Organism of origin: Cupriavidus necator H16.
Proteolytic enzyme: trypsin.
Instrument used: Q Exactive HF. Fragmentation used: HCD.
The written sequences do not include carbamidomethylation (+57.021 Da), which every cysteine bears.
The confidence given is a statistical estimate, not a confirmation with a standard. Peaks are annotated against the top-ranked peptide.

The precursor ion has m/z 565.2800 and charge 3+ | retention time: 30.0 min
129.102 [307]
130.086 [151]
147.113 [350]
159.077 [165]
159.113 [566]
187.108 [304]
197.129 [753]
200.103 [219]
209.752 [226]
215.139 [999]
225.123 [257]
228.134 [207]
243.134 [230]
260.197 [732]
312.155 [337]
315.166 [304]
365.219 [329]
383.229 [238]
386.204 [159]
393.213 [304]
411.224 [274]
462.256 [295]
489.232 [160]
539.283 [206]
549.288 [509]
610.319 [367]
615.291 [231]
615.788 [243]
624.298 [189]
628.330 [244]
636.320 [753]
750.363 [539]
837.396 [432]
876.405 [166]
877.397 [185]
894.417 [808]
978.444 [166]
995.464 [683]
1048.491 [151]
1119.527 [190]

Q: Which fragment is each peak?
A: 215.14 (a2), 894.42 (y9), 636.32 (y6), 260.20 (y2), 995.46 (y10), 159.11 (internal SV-CO), 750.36 (y7), 549.29 (y5), 837.40 (y8), 610.32 (b6-H2O), 147.11 (y1), 312.16 (b3-H2O), 129.10 (y1-H2O), 187.11 (internal SV), 315.17 (internal SVQ), 462.26 (y4), 411.22 (b4-H2O), 225.12 (b2-H2O), 628.33 (b6), 243.13 (b2), 200.10 (internal QA), 228.13 (internal VQ), 539.28 (b5-H2O), 1119.53 (y12-H2O), 624.30 (y13-H2O++), 877.40 (y9-NH3), 978.44 (y10-NH3), 876.41 (y9-H2O), 159.08 (internal TG), 489.23 (y10-H2O++), 386.20 (internal SVQA), 130.09 (y1-NH3), 1048.49 (y11-H2O)

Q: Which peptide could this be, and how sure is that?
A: ELSVQAATGSNSSSDLK
Confidence: 99%
Competing matches: none close

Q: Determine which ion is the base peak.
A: You are looking at a2 at m/z 215.139, which corresponds to the first 2 residues (EL), charge 1+, minus CO.

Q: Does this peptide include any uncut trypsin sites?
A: No, none.

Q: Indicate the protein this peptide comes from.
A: Flagellin (fliC, Q0JYN2), residues 94 to 110.